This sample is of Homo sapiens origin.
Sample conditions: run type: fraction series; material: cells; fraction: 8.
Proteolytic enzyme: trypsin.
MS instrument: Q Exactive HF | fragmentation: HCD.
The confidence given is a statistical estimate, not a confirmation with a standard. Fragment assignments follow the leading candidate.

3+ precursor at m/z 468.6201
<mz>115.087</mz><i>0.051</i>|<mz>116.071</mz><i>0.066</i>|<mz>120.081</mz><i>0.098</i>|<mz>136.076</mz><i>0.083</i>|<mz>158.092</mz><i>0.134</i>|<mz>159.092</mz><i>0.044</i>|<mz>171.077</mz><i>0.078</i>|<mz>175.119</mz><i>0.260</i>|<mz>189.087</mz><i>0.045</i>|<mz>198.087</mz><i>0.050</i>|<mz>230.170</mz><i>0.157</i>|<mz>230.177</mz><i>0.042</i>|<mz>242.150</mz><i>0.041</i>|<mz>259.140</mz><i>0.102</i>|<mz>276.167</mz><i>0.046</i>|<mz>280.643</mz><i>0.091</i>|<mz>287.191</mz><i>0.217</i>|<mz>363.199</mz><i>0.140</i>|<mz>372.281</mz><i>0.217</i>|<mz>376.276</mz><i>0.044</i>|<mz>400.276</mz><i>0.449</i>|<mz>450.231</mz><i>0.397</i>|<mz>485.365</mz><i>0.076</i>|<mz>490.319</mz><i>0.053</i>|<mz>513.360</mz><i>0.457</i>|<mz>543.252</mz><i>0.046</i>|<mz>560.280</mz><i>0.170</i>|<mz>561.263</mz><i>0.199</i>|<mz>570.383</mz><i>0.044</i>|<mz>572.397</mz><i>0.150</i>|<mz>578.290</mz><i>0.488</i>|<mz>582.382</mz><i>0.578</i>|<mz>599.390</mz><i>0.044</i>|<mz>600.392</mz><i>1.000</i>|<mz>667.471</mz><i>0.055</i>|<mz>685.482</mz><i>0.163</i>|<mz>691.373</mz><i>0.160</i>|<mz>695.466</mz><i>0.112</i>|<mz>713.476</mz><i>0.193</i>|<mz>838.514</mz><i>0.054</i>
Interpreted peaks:
175.119 y1
276.167 y2
363.199 y3
450.231 y4
578.290 y5
691.373 y6
287.191 b1
400.276 b2
513.360 b3
600.392 b4
713.476 b5
158.092 y1-NH3
259.140 y2-NH3
560.280 y5-H2O
561.263 y5-NH3
280.643 y5-H2O^2
582.382 b4-H2O
695.466 b5-H2O
372.281 a2
485.365 a3
572.397 a4
685.482 a5
171.077 internal ST-H2O
189.087 internal ST
242.150 internal IQ
230.170 whole tag
Proposed sequence: [TMT6plex]-GILSLIQSSTR, confident
PTMs: a TMT 6/10/11-plex tag on the N-terminus; Theoretical neutral mass: 1402.8347 Da; Precursor mass error: +2.7 ppm; Intensity explained: 89%; Cleavages seen: 10 of 10; From protein: Mitochondrial fission factor (MFF, Q9GZY8); Protein positions: 226-236; Organism: Homo sapiens; Order not fixed by the main ion series: none